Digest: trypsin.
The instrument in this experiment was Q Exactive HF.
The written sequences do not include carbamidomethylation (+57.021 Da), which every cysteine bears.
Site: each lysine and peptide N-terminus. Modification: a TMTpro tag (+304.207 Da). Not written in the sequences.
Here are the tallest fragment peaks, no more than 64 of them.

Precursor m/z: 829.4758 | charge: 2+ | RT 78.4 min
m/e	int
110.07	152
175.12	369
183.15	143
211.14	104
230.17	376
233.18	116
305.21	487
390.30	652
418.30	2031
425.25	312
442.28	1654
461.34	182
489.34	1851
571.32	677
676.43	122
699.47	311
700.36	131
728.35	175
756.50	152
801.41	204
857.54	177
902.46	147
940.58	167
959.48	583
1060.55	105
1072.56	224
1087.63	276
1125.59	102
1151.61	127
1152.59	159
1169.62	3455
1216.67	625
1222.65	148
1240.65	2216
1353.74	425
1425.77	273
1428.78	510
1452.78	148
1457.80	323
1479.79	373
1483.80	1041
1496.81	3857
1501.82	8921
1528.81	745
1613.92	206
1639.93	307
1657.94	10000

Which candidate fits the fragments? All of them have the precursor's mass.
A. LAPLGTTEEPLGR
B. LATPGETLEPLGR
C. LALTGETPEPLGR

Candidate A: LAPLGTTEEPLGR. Matching b and y ions: 17 for A, 9 for B and 9 for C.

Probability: 0.99
Matched peaks: 1657.94 is prec; 1169.62 is y11; 1240.65 is y12; 418.30 is b1; 489.34 is b2; 442.28 is y4; 571.32 is y5; 390.30 is a1; 1216.67 is b9; 959.48 is y9; 305.21 is intact tag; 175.12 is y1; 425.25 is y4-NH3; 699.47 is b4; 1087.63 is b8; 1072.56 is y10; 801.41 is y7; 461.34 is a2; 857.54 is b6; 940.58 is b7-H2O; 1152.59 is y11-NH3; 756.50 is b5; 1222.65 is y12-H2O; 902.46 is y8; 700.36 is y6; 1151.61 is y11-H2O